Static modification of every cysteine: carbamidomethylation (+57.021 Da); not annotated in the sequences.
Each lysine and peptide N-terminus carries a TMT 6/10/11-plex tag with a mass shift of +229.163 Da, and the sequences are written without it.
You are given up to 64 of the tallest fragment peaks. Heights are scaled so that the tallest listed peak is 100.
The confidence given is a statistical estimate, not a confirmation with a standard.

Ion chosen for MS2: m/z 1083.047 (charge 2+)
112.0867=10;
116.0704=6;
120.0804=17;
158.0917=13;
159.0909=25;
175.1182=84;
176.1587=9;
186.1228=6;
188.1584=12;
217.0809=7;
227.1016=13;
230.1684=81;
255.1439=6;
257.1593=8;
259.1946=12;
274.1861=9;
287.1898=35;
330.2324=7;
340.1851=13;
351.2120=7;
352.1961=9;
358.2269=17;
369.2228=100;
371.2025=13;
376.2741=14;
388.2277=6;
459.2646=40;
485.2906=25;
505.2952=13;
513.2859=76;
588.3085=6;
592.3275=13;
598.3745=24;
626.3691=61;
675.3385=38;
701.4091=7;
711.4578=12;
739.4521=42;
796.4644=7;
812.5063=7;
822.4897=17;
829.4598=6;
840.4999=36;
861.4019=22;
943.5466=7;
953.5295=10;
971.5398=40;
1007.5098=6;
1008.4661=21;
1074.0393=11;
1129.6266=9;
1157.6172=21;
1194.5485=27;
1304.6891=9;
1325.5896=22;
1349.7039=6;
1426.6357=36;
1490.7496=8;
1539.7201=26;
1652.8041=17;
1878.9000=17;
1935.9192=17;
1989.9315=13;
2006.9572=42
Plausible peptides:
- GPELLTMWFGESEANVR, probability 0.99
Elemental formula: C94[13C]4H150N23[15N]O29S
Calculated monoisotopic mass: 2164.0826 Da
From protein: Transitional endoplasmic reticulum ATPase (VCP, P55072)
Protein positions: 544-560
Neutral mass: 2164.079 Da
Annotation: 175.1182 -> y1 | 274.1861 -> y2 | 388.2277 -> y3 | 459.2646 -> y4 | 588.3085 -> y5 | 675.3385 -> y6 | 861.4019 -> y8 | 1008.4661 -> y9 | 1194.5485 -> y10 | 1325.5896 -> y11 | 1426.6357 -> y12 | 1539.7201 -> y13 | 1652.8041 -> y14 | 1878.9000 -> y16 | 287.1898 -> b1 | 513.2859 -> b3 | 626.3691 -> b4 | 739.4521 -> b5 | 840.4999 -> b6 | 971.5398 -> b7 | 1157.6172 -> b8 | 1304.6891 -> b9 | 1490.7496 -> b11 | 158.0917 -> y1-NH3 | 257.1593 -> y2-NH3 | 371.2025 -> y3-NH3 | 822.4897 -> b6-H2O | 953.5295 -> b7-H2O | 259.1946 -> a1 | 485.2906 -> a3 | 598.3745 -> a4 | 711.4578 -> a5 | 812.5063 -> a6 | 943.5466 -> a7 | 1129.6266 -> a8 | 1074.0393 -> parent-H2O 2+ | 217.0809 -> internal-ES | 227.1016 -> internal-PE | 340.1851 -> internal-PEL | 112.0867 -> immonium R-NH3 | 120.0804 -> immonium F | 159.0909 -> immonium W | 230.1684 -> whole tag

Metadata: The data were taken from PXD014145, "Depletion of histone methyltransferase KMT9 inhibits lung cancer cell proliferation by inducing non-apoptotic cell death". The sample was sourced from Homo sapiens. The sample: strain: A549; material: cells; time: 3 days after transfection; medium: DMEM with 10% fetal calf serum; mixed conditions: siControl and siKMT9alpha knock-down, 4 replicates each. Cleavage enzyme: trypsin. Data were collected with HCD fragmentation on Q Exactive.